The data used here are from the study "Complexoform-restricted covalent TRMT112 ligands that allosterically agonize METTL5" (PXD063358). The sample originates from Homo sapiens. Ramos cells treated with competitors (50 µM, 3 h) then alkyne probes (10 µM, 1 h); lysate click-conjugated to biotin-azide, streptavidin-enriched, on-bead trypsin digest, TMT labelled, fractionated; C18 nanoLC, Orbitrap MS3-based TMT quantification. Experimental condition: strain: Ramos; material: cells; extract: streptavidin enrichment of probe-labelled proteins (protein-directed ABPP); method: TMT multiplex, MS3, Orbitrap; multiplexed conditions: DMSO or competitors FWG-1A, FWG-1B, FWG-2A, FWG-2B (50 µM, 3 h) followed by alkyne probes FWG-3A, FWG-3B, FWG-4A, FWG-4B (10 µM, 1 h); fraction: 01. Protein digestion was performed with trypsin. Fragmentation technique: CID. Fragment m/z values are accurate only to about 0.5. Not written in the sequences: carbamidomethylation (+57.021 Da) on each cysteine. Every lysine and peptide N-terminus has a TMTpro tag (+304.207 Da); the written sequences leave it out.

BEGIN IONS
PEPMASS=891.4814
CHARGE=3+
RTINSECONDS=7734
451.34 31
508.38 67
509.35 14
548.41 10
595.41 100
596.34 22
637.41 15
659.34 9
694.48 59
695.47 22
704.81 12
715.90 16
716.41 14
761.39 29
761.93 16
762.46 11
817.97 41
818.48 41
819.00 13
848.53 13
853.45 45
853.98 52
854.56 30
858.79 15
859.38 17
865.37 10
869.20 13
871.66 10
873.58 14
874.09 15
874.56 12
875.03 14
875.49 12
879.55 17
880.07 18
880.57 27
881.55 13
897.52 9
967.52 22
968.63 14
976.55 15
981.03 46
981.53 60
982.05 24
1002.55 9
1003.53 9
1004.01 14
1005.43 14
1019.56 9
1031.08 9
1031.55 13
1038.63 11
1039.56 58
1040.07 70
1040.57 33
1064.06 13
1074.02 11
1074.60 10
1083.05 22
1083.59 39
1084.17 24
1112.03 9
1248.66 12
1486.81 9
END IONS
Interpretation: QSSQIQNSACILASWVSGK, 0.99
Modified residues: only the fixed ones
Theoretical neutral mass: 2671.4249 Da
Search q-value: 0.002
Protein: E3 ubiquitin-protein ligase TRIM65 (TRIM65, Q6PJ69)
Observed mass: 2671.422 Da
Peak assignments:
451.34	y1
508.38	y2
509.35	y2 iso1
595.41	y3
596.34	y3 iso1
694.48	y4
695.47	y4 iso1
704.81	b10++
761.39	b11++
817.97	b12++
848.53	b5
853.45	b13++
880.57	y5
881.55	y5 iso1
967.52	y6
968.63	y6 iso1
976.55	b6
981.03	b15-H2O++
1038.63	y7
1039.56	b16++
1083.05	b17++
1248.66	b9